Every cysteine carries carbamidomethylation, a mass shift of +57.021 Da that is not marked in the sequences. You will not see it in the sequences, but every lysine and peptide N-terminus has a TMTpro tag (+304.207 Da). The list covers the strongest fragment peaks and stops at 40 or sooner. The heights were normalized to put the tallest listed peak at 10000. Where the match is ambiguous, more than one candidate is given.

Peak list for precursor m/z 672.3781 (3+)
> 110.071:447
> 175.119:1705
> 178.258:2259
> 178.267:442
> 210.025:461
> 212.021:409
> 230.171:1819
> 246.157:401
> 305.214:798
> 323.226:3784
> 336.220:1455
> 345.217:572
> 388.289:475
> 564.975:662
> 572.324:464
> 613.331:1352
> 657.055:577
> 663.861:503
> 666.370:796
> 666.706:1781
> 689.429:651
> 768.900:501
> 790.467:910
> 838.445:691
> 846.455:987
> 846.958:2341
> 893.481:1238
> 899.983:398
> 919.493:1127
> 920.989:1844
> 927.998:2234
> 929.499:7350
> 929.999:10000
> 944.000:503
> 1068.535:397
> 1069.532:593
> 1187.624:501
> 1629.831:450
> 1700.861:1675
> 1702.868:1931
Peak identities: no assignments
Sequences that fit: unassigned

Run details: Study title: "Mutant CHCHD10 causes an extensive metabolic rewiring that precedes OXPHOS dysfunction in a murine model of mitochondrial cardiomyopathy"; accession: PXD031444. Species of origin: Mus musculus. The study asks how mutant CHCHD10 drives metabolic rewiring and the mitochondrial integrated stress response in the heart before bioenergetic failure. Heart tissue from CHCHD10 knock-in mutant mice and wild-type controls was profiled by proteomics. Sample conditions: material: heart. enzyme=trypsin. Instrument: Orbitrap Fusion Lumos; fragmentation: HCD.